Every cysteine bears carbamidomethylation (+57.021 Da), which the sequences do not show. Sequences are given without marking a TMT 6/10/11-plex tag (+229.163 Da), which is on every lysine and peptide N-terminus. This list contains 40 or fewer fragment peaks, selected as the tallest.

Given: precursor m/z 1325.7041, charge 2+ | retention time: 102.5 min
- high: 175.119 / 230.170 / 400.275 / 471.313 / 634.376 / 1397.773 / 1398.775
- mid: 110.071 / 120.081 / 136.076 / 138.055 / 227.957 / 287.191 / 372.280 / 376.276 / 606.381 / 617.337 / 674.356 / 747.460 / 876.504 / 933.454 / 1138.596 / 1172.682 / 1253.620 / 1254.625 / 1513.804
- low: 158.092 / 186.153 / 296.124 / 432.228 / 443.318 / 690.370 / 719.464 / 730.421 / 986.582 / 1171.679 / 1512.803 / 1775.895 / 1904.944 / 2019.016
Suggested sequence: GIAYIEFDDPESVALALGLSGQR, 99%
Modifications: only the fixed ones | Explained intensity: 79% | Backbone bonds with an ion: 12 of 22 | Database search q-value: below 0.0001 | Protein match: Caper, isoform A (Caper, Q9VM49) | Position in protein: 279-301
Fragment matches:
y14 iso1	1398.775
y14	1397.773
b3	471.313
cleaved tag	230.170
b4	634.376
b2	400.275
y1	175.119
a2	372.280
b1	287.191
b5	747.460
b9	1253.620
b6	876.504
F immonium	120.081
a4	606.381
b8	1138.596
y15 iso1	1513.804
y12 iso1	1172.682
Y immonium	136.076
y6	617.337
a3	443.318
y12	1171.679
y1-NH3	158.092
a5	719.464
y15	1512.803
y7	730.421

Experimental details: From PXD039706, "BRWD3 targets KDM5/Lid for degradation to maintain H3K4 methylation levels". Organism(s): Drosophila melanogaster. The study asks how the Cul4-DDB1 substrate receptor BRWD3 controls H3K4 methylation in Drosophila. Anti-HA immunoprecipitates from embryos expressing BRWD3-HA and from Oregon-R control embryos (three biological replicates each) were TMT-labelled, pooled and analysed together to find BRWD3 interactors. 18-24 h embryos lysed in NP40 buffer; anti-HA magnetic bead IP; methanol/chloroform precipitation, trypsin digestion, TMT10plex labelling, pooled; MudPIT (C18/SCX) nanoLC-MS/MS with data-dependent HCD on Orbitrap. Sample details: material: embryos; time: 18-24 h after egg laying; extract: anti-HA immunoprecipitation; mixed conditions: BRWD3-HA IP and Oregon-R control IP, 3 replicates each. Protein cleavage by trypsin. Fragmentation: HCD; instrument: Orbitrap Fusion.